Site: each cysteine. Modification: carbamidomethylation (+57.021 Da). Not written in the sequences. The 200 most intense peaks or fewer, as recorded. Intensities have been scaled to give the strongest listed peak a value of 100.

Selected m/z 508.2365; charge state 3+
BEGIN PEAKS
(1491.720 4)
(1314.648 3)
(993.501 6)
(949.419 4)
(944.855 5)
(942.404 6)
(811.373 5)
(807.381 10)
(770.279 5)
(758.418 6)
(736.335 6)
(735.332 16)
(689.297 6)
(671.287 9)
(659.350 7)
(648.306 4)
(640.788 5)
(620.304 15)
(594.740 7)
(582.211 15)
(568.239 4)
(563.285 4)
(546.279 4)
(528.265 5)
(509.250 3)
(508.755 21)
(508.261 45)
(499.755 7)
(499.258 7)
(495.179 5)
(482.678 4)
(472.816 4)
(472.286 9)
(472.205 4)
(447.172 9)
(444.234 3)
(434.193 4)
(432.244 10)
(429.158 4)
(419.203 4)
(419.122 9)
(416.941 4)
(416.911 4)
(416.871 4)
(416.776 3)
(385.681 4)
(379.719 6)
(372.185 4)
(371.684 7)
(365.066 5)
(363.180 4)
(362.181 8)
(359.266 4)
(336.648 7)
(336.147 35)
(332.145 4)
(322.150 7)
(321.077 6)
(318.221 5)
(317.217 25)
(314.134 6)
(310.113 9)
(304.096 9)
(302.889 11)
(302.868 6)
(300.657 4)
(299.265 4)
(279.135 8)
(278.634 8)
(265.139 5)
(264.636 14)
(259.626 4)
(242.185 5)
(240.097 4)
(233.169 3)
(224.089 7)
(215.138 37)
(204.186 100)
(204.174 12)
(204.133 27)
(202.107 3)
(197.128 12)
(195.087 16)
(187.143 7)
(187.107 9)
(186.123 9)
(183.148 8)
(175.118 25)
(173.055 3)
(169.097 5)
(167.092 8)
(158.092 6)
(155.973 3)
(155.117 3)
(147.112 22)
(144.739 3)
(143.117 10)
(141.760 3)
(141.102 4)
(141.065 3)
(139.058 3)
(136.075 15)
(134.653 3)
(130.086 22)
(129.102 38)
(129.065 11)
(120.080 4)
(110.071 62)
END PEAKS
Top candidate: EIHGHDVDGMDLGK
P(correct): 0.99
Modifications: none; Precursor error: -0.3 ppm; Backbone bonds with an ion: 10 of 13; Residues whose order the peaks leave open: E1-I2, H3-H5
Fragment ions: 147.112 (y_1); 204.133 (y_2); 317.217 (y_3); 432.244 (y_4); 563.285 (y_5); 620.304 (y_6); 735.332 (y_7); 949.419 (y_9); 640.788 (y_12²⁺); 689.297 (b_6); 129.102 (y_1-H2O); 130.086 (y_1-NH3); 186.123 (y_2-H2O); 187.107 (y_2-NH3); 362.181 (b_3-H2O); 419.203 (b_4-H2O); 278.634 (b_5-H2O²⁺); 671.287 (b_6-H2O); 336.147 (b_6-H2O²⁺); 385.681 (b_7-H2O²⁺); 942.404 (b_9-H2O); 594.740 (b_11-H2O²⁺); 215.138 (a_2); 304.096 (internal-DGM); 310.113 (internal-GHD); 332.145 (internal-HGH); 419.122 (internal-DGMD); 447.172 (internal-HGHD); 110.071 (imm H); 318.221 (y_3+i); 336.648 (b_6-H2O²⁺+i); 363.180 (b_3-H2O+i); 736.335 (y_7+i)

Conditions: Sample origin: Mus musculus. Experimental condition: genotype: wild type; treatment: anti-MCCA antibody pull-down. Digestion protease: trypsin. Fragmentation by HCD; spectra measured on Q Exactive.